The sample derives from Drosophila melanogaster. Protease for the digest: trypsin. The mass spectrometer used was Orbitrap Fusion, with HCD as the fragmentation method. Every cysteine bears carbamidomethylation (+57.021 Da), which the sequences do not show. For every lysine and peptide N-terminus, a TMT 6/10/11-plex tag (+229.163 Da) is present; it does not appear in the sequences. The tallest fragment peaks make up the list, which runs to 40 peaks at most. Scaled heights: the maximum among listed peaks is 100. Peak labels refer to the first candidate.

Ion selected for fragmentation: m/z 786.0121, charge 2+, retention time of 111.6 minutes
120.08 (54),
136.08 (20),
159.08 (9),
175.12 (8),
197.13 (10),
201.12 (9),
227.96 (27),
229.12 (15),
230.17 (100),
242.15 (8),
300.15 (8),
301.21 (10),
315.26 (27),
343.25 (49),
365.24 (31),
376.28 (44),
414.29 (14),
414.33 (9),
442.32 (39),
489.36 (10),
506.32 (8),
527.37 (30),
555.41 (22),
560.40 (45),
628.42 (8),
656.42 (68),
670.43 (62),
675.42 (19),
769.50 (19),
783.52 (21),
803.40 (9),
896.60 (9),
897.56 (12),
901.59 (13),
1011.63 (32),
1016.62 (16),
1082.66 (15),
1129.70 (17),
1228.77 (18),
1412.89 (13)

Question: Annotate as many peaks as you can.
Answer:
230.17 → tag ion
670.43 → b4
343.25 → b1
560.40 → y3
376.28 → y1
442.32 → b2
1011.63 → b7
315.26 → a1
555.41 → b3
783.52 → b5
675.42 → y4
1228.77 → y9
1129.70 → y8
1016.62 → y7
1082.66 → b8
229.12 → int. ID
901.59 → y6
489.36 → y2
414.33 → a2
896.60 → b6
201.12 → int. ID-CO
300.15 → int. IDA

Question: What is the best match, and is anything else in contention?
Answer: IVIDLIDAIK [0.99]

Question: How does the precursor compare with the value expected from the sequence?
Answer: m/z (calc) = 786.0128; error = -0.9 ppm.